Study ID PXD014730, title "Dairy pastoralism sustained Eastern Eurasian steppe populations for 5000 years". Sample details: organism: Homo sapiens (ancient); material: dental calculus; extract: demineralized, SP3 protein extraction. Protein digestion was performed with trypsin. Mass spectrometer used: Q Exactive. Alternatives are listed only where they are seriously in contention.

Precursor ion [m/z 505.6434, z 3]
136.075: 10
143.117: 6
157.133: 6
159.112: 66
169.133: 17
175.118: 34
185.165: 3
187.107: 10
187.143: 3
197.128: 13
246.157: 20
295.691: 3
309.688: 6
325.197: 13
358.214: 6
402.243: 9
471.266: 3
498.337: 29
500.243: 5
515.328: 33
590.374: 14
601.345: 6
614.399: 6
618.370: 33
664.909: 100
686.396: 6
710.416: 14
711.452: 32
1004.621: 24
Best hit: SVPARPPVPVLAGVR
Confidence in the match: 99%
Other possibilities: n/a
PTMs: none | Calculated mass: 1513.9093 Da | Precursor mass error: -0.6 ppm | Measured neutral mass: 1513.908 Da | Stretches of unproven order: S1-V2, P3-R5, P6-V8, A12-V14
Fragment assignments: y13 2+ = 664.909; a2 = 159.112; y1 = 175.118; int PARPPV = 618.370; y5 = 515.328; y7 = 711.452; y10 = 1004.621; int VP-CO = 169.133; int VP = 197.128; int PAR = 325.197; b2 = 187.107; y4 = 402.243; y6 = 614.399